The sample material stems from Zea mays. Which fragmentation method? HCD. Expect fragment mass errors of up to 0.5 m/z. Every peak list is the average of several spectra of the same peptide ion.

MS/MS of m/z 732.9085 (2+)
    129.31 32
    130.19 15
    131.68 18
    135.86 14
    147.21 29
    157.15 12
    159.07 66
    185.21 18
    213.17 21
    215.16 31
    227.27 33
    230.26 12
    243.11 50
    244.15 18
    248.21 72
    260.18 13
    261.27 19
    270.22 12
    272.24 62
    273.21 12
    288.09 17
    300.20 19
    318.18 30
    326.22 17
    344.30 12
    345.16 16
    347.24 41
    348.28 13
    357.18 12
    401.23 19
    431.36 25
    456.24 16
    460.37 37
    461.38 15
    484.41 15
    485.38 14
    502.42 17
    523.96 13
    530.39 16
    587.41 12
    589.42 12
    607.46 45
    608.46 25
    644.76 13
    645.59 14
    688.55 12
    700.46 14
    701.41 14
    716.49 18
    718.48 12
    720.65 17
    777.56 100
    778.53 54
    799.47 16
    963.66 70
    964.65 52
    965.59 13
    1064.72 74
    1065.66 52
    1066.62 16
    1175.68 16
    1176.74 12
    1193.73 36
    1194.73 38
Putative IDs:
1) SALETWGLFLVTK | very strong, 99%
Mods: none
Molecular formula: C70H109N15O19
Fragment annotation:
mz,ion
147.21,y1
230.26,y2-18
248.21,y2
272.24,b3
347.24,y3
401.23,b4
460.37,y4
461.38,y4 iso1
502.42,b5
589.42,y5-18
607.46,y5
720.65,y6
777.56,y7
778.53,y7 iso1
963.66,y8
964.65,y8 iso1
1064.72,y9
1065.66,y9 iso1
1175.68,y10-18
1193.73,y10